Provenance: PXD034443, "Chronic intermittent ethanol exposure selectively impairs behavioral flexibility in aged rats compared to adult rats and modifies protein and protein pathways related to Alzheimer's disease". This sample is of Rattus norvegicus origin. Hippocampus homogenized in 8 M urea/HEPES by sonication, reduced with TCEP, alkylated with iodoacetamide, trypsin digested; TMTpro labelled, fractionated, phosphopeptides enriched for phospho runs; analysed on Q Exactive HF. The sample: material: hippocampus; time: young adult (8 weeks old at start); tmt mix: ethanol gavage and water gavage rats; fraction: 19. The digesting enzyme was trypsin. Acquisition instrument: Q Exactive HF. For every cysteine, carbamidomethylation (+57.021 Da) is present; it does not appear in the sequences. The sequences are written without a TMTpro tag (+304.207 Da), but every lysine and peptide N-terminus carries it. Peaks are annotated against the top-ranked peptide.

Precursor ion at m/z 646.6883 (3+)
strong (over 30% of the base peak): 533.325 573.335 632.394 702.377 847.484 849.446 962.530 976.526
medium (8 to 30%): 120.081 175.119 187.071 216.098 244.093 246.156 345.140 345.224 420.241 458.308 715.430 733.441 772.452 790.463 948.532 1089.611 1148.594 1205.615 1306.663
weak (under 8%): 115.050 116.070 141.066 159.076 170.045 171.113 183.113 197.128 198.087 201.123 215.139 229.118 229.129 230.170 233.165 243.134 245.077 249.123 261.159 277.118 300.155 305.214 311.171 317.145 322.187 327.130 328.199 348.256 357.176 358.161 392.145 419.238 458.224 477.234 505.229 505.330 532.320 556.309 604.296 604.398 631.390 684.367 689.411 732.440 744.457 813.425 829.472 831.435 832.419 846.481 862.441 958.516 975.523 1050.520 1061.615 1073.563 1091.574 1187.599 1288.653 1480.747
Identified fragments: 175.119 [y1]; 246.156 [y2]; 345.224 [y3]; 458.308 [y4]; 573.335 [y5]; 702.377 [y6]; 849.446 [y7]; 962.530 [y8]; 1091.574 [y9]; 1148.594 [y10]; 1205.615 [y11]; 1306.663 [y12]; 420.241 [b1]; 533.325 [b2]; 632.394 [b3]; 733.441 [b4]; 790.463 [b5]; 847.484 [b6]; 976.526 [b7]; 1089.611 [b8]; 1480.747 [b11]; 229.129 [y2-17]; 328.199 [y3-17]; 556.309 [y5-17]; 684.367 [y6-18]; 831.435 [y7-18]; 832.419 [y7-17]; 1073.563 [y9-18]; 1187.599 [y11-18]; 1288.653 [y12-18]; 715.430 [b4-18]; 772.452 [b5-18]; 829.472 [b6-18]; 958.516 [b7-18]; 505.330 [a2]; 604.398 [a3]; 948.532 [a7]; 1061.615 [a8]; 115.050 [int(GG)]; 141.066 [int(TG-18)]; 159.076 [int(TG)]; 171.113 [int(VA)]; 183.113 [int(VT-18)]; 187.071 [int(GE)]; 198.087 [int(TGG-18)]; 201.123 [int(VT)]; 215.139 [int(EL-28)]; 216.098 [int(TGG)]; 229.118 [int(DI)]; 233.165 [int(LF-28)]; 243.134 [int(EL)]; 244.093 [int(GGE)]; 245.077 [int(ED)]; 249.123 [int(FE-28)]; 261.159 [int(LF)]; 277.118 [int(FE)]; 300.155 [int(GEL)]; 345.140 [int(TGGE)]; 357.176 [int(GGEL)]; 358.161 [int(EDI)]; 392.145 [int(FED)]; 505.229 [int(LFED)]; 120.081 [imm F]; 305.214 [whole tag]
Suggested sequence: DLVTGGELFEDIVAR (99%)
Modifications: only the fixed ones | Theoretical neutral mass: 1937.0430 Da | Precursor mass error: +0.0 ppm | Bond coverage: 14 of 14 | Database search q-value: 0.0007 | Precursor neutral mass: 1937.043 Da